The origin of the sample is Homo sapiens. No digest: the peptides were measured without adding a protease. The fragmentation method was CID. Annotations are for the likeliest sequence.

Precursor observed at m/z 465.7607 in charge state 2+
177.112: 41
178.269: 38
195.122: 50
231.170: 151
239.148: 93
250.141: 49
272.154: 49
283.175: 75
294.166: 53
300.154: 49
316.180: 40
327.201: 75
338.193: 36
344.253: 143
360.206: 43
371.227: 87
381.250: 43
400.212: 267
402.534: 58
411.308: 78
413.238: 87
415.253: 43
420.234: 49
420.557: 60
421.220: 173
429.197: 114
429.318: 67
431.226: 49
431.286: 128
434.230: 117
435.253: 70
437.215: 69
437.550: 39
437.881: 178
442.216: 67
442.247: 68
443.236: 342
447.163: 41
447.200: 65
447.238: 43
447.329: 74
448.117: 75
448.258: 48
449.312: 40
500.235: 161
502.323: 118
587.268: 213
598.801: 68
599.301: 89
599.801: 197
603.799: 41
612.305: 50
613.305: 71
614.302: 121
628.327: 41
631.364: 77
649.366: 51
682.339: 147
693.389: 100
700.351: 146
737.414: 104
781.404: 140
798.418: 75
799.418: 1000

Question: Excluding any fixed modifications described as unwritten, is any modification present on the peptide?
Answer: No, none to report.

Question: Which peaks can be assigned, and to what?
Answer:
799.418 b8
587.268 b6
500.235 b5
231.170 y2
682.339 b7-H2O
700.351 b7
344.253 y3
781.404 b8-H2O
431.286 y4
502.323 y5
429.197 b4
371.227 internal ASIV
631.364 y6
300.154 b3

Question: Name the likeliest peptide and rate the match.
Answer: DALEASIVI
Estimated confidence: very high

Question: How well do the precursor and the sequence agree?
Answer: The theoretical m/z is 465.7608, which gives an error of -0.1 ppm.

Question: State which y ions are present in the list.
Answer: y2, y3, y4, y5 and y6.

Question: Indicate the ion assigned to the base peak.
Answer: m/z 799.418: b8, the first 8 residues (DALEASIV), charge 1+.